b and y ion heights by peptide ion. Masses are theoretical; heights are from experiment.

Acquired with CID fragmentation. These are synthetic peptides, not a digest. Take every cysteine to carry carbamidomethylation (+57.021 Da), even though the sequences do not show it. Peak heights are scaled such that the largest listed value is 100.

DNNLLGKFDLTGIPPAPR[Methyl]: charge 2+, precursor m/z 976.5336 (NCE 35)
"286.187","2" <y2>; "344.120","2" <b3>; "454.277","2" <y4>; "457.204","5" <b4>; "551.330","100" <y5>;
"570.288","3" <b5>; "627.310","1" <b6>; "663.382","2" <y12^2>; "664.414","3" <y6>; "691.893","3" <y13^2>;
"721.436","13" <y7>; "748.435","4" <y14^2>; "755.405","2" <b7>; "804.977","2" <y15^2>; "822.483","9" <y8>;
"861.999","5" <y16^2>; "902.473","8" <b8>; "919.020","24" <y17^2>; "935.567","17" <y9>; "1017.500","9" <b9>;
"1050.594","14" <y10>; "1130.584","4" <b10>; "1197.663","31" <y11>; "1231.632","4" <b11>; "1288.653","2" <b12>;
"1325.758","6" <y12>; "1382.779","26" <y13>; "1401.737","47" <b13>; "1495.863","8" <y14>; "1498.790","1" <b14>;
"1666.880","4" <b16>

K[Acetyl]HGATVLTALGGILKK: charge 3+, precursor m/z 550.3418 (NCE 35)
"275.208","3" <y2>; "279.702","2" <y5^2>; "308.172","32" <b2>; "365.193","12" <b3>; "375.219","3" <b7^2>;
"388.292","4" <y3>; "400.274","8" <y8^2>; "425.743","15" <b8^2>; "436.230","1" <b4>; "450.797","16" <y9^2>;
"461.261","10" <b9^2>; "501.376","4" <y4>; "507.340","8" <y10^2>; "517.803","5" <b10^2>; "537.278","5" <b5>;
"556.874","1" <y11^2>; "558.397","13" <y5>; "574.825","7" <b12^2>; "607.398","2" <y12^2>; "615.419","94" <y6>;
"631.367","5" <b13^2>; "636.346","26" <b6>; "642.916","3" <y13^2>; "671.427","100" <y14^2>; "687.909","2" <b14^2>;
"728.503","41" <y7>; "739.956","25" <y15^2>; "749.430","22" <b7>; "751.956","4" <b15^2>; "799.540","22" <y8>;
"850.478","6" <b8>; "900.588","20" <y9>; "921.515","24" <b9>; "1013.672","3" <y10>; "1034.599","2" <b10>;
"1148.642","2" <b12>; "1261.726","3" <b13>; "1374.810","2" <b14>

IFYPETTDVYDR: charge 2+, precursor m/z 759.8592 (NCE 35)
"261.160","14" <b2>; "424.223","16" <b3>; "453.209","3" <y3>; "548.251","24" <y9^2>; "552.278","3" <y4>;
"629.783","89" <y10^2>; "650.318","2" <b5>; "667.305","3" <y5>; "703.317","2" <y11^2>; "751.366","5" <b6>;
"768.352","3" <y6>; "869.400","5" <y7>; "967.441","1" <b8>; "998.443","3" <y8>; "1066.509","2" <b9>;
"1095.495","100" <y9>; "1258.559","18" <y10>

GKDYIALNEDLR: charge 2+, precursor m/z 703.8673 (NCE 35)
"288.203","38" <y2>; "301.151","7" <b3>; "403.230","4" <y3>; "438.235","2" <b8^2>; "464.214","9" <b4>;
"532.273","7" <y4>; "560.269","3" <b10^2>; "577.298","19" <b5>; "646.315","29" <y5>; "648.335","14" <b6>;
"675.357","3" <y11^2>; "759.400","37" <y6>; "761.419","17" <b7>; "830.437","100" <y7>; "875.462","3" <b8>;
"943.521","35" <y8>; "1004.505","3" <b9>; "1106.584","20" <y9>; "1119.532","51" <b10>; "1221.611","25" <y10>;
"1232.616","3" <b11>

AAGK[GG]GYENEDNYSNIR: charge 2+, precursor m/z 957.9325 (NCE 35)
"288.203","6" <y2>; "402.246","17" <y3>; "442.241","29" <b4>; "489.278","60" <y4>; "499.262","11" <b5>;
"517.731","1" <b9^2>; "575.244","1" <b10^2>; "627.273","3" <y10^2>; "632.265","1" <b11^2>; "652.341","43" <y5>;
"662.326","28" <b6>; "757.313","1" <b13^2>; "766.384","80" <y6>; "791.368","32" <b7>; "858.385","43" <y13^2>;
"870.877","3" <b15^2>; "881.411","59" <y7>; "886.895","97" <y14^2>; "905.411","17" <b8>; "922.414","7" <y15^2>;
"1010.454","34" <y8>; "1034.454","21" <b9>; "1124.497","82" <y9>; "1149.481","31" <b10>; "1253.539","62" <y10>;
"1263.524","14" <b11>; "1416.603","31" <y11>; "1426.587","24" <b12>; "1473.624","100" <y12>; "1513.619","7" <b13>;
"1627.662","6" <b14>; "1740.746","16" <b15>

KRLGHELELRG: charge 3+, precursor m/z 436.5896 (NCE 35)
"228.158","3" <b4^2>; "232.140","11" <y2>; "237.637","1" <y4^2>; "285.203","3" <b2>; "294.179","4" <y5^2>;
"296.688","62" <b5^2>; "345.224","58" <y3>; "358.701","1" <y6^2>; "361.209","83" <b6^2>; "398.287","3" <b3>;
"417.751","67" <b7^2>; "427.230","25" <y7^2>; "455.309","7" <b4>; "474.267","74" <y4>; "482.272","32" <b8^2>;
"512.283","12" <y9^2>; "538.814","7" <b9^2>; "587.351","100" <y5>; "590.333","12" <y10^2>; "592.368","25" <b5>;
"616.865","7" <b10^2>; "716.394","43" <y6>; "721.410","3" <b6>

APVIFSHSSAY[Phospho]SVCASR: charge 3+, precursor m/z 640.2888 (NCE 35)
"247.113","3" <y4^2>; "262.151","6" <y2>; "268.166","10" <b3>; "296.647","3" <y5^2>; "333.188","13" <y3>;
"340.163","2" <y6^2>; "376.708","2" <b7^2>; "381.250","10" <b4>; "420.224","3" <b8^2>; "461.678","6" <y7^2>;
"463.740","4" <b9^2>; "493.219","100" <y4>; "497.197","14" <y8^2>; "499.259","7" <b10^2>; "528.318","7" <b5>;
"540.713","8" <y9^2>; "584.229","10" <y10^2>; "592.287","23" <y5>; "615.350","6" <b6>; "620.774","45" <b11^2>;
"652.758","5" <y11^2>; "664.290","17" <b12^2>; "679.319","28" <y6>; "696.274","23" <y12^2>; "713.824","12" <b13^2>;
"752.409","9" <b7>; "769.808","74" <y13^2>; "793.839","11" <b14^2>; "826.350","82" <y14^2>; "829.358","14" <b15^2>;
"839.441","3" <b8>; "872.874","4" <b16^2>; "875.885","78" <y15^2>; "922.349","21" <y7>; "924.411","7" <y16^2>;
"926.473","12" <b9>; "993.386","7" <y8>; "997.510","7" <b10>; "1080.418","3" <y9>; "1167.450","3" <y10>;
"1240.540","3" <b11>; "1327.572","3" <b12>; "1426.640","2" <b13>

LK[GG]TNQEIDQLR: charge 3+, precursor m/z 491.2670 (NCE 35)
"175.119","3" <y1>; "266.148","2" <y4^2>; "286.164","2" <b4^2>; "288.203","9" <y2>; "322.690","20" <y5^2>;
"350.193","15" <b5^2>; "356.229","6" <b2>; "387.211","3" <y6^2>; "414.714","57" <b6^2>; "416.262","12" <y3>;
"451.241","4" <y7^2>; "457.277","16" <b3>; "471.256","59" <b7^2>; "528.770","9" <b8^2>; "531.289","100" <y4>;
"558.786","7" <y9^2>; "571.320","5" <b4>; "592.799","10" <b9^2>; "644.373","76" <y5>; "649.341","8" <b10^2>;
"679.855","3" <y10^2>; "699.378","10" <b5>; "773.415","13" <y6>; "828.421","20" <b6>

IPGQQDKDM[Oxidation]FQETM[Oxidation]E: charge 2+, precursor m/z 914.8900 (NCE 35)
"295.096","3" <y2>; "396.224","9" <b4>; "524.283","2" <b5>; "525.186","3" <y4>; "639.310","9" <b6>;
"652.801","2" <b11^2>; "653.245","5" <y5>; "717.282","4" <y11^2>; "767.405","11" <b7>; "800.313","16" <y6>;
"809.822","19" <y13^2>; "841.363","17" <b14^2>; "858.348","33" <y14^2>; "882.432","100" <b8>; "947.349","4" <y7>;
"1029.467","7" <b9>; "1062.375","2" <y8>; "1176.535","9" <b10>; "1190.470","6" <y9>; "1304.594","14" <b11>;
"1305.497","12" <y10>; "1433.556","15" <y11>; "1534.684","5" <b13>; "1618.636","3" <y13>

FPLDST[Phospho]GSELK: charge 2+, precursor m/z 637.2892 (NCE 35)
"245.128","18" <b2>; "260.197","27" <y2>; "357.657","5" <y6^2>; "358.213","14" <b3>; "389.239","7" <y3>;
"401.173","5" <y7^2>; "458.687","4" <y8^2>; "473.239","36" <b4>; "476.271","6" <y4>; "515.229","16" <y9^2>;
"533.293","53" <y5>; "560.271","11" <b5>; "563.755","100" <y10^2>; "714.307","12" <y6>; "741.286","5" <b6>;
"798.307","12" <b7>; "801.339","15" <y7>; "885.339","4" <b8>; "916.366","33" <y8>; "1014.382","17" <b9>;
"1029.450","47" <y9>; "1126.503","11" <y10>; "1127.466","16" <b10>

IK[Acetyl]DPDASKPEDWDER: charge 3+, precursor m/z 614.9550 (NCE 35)
"284.197","18" <b2>; "304.162","30" <y2>; "399.224","28" <b3>; "449.237","1" <b8^2>; "473.699","9" <y7^2>;
"497.764","2" <b9^2>; "537.746","2" <y8^2>; "605.268","12" <y4>; "674.294","4" <y11^2>; "682.341","4" <b6>;
"720.295","2" <y5>; "722.821","56" <y12^2>; "769.373","10" <b7>; "770.352","37" <b13^2>; "780.334","100" <y13^2>;
"865.387","23" <y14^2>; "897.468","3" <b8>; "946.390","26" <y7>; "1074.485","1" <y8>

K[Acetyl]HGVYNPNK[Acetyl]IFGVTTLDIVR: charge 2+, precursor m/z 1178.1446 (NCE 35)
"365.193","6" <b3>; "387.271","12" <y3>; "464.262","18" <b4>; "502.298","9" <y4>; "615.382","6" <y5>;
"618.330","1" <b10^2>; "627.325","26" <b5>; "691.864","3" <b11^2>; "702.417","1" <y12^2>; "716.430","11" <y6>;
"741.368","48" <b6>; "759.438","2" <y13^2>; "769.909","1" <b13^2>; "807.964","2" <y14^2>; "817.478","54" <y7>;
"820.433","1" <b14^2>; "838.421","4" <b7>; "864.986","4" <y15^2>; "916.546","8" <y8>; "927.499","3" <b16^2>;
"946.517","3" <y16^2>; "952.464","8" <b8>; "973.568","44" <y9>; "985.013","2" <b17^2>; "996.052","3" <y17^2>;
"1024.562","8" <y18^2>; "1041.555","3" <b18^2>; "1093.092","24" <y19^2>; "1120.636","69" <y10>; "1122.569","32" <b9>;
"1233.720","32" <y11>; "1235.653","36" <b10>; "1382.722","23" <b11>; "1403.826","15" <y12>; "1439.743","6" <b12>;
"1517.869","6" <y13>; "1538.811","31" <b13>; "1614.921","100" <y14>; "1639.859","6" <b14>; "1728.964","45" <y15>;
"1740.907","1" <b15>; "1853.991","3" <b16>; "1892.028","25" <y16>; "1969.018","9" <b17>; "1991.096","3" <y17>